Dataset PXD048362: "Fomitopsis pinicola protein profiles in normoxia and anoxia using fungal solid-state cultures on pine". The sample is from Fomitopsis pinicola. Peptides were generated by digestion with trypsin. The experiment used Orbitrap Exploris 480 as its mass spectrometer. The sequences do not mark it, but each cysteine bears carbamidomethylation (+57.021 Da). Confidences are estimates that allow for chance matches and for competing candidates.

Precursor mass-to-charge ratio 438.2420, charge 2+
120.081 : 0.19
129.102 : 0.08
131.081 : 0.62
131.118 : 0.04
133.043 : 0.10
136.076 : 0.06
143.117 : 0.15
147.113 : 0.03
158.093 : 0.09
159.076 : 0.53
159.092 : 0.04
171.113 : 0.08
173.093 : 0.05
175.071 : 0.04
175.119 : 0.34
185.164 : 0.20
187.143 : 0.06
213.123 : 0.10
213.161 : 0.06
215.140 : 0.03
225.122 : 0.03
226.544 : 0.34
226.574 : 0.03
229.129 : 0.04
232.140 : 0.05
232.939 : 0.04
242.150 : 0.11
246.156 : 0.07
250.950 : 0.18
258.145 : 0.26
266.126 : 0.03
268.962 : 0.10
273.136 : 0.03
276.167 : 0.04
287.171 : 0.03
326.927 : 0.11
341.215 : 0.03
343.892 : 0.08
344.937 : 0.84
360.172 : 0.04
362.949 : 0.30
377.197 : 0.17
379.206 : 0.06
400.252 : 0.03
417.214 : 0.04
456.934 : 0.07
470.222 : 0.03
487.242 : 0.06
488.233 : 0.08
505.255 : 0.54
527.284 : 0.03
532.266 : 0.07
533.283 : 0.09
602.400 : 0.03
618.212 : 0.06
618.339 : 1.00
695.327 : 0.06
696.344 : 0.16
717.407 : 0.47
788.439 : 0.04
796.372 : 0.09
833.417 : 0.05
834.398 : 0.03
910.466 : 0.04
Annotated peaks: y(1) +R at 175.119 | y(2) +A at 246.156 | y(3) +M at 377.197 | y(4) +Q at 505.255 | y(5) +L at 618.339 | y(6) +V at 717.407 | y(7) +A at 788.439 | b(2) +SA at 159.076 | b(3) +V at 258.145 | y(1)-NH3 at 158.093 | y(2)-NH3 at 229.129 | y(3)-NH3 at 360.172 | y(4)-H2O at 487.242 | y(4)-NH3 at 488.233 | a(2) at 131.081 | int. AV-CO at 143.117 | int. AV at 171.113 | int. VL-CO at 185.164 | int. VL at 213.161 | int. LQ at 242.150
Sequences that fit:
#1 SAVLQMAR (prob. 0.99)
PTMs: none
Theoretical neutral mass: 874.4695 Da
Intensity explained: 55%
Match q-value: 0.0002
Residues the ladder does not order: none